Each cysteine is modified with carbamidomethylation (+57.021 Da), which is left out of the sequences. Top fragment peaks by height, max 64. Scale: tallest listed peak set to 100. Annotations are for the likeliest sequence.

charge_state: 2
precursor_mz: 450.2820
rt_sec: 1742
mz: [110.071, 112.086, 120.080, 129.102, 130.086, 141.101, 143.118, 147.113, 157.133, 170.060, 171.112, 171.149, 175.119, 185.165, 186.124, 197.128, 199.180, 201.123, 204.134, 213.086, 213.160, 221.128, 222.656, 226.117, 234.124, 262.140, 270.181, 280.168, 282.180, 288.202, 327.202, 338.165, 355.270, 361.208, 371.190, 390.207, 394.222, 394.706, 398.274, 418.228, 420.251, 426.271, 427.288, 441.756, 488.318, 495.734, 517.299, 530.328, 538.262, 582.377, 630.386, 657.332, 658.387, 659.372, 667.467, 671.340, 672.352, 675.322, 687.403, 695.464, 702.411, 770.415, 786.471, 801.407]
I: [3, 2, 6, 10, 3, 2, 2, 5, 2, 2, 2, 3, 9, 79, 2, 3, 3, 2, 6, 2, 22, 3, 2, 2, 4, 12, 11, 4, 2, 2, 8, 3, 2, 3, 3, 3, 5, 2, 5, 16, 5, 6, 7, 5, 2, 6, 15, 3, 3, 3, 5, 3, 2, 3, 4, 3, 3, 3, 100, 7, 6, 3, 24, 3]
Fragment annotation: y1 = 147.113 | y2 = 262.140 | y3 = 361.208 | y4 = 418.228 | y5 = 517.299 | y6 = 630.386 | y7 = 687.403 | y8 = 786.471 | b2 = 213.160 | b3 = 270.181 | y1-H2O = 129.102 | y1-NH3 = 130.086 | a2 = 185.165 | internal-GL-CO = 143.118 | internal-GL = 171.112 | internal-GLVG = 327.202 | internal-VGVD = 371.190
Candidate sequences:
1. IVGLVGVDK | high
Calculated mass: 898.5488 Da | Precursor mass error: +0.8 ppm | Backbone bonds with an ion: 8 of 8 | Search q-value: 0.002 | Order not fixed by the main ion series: none

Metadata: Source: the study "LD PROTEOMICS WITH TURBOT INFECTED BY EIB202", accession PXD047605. The sample under study is from Scophthalmus maximus. Recorded for this sample: material: liver lipid droplets; time: 48 hours post-injection; treatment: PBS injection (control). Proteolysis was carried out with trypsin. The measurements used Q Exactive HF as the mass spectrometer and HCD for fragmentation.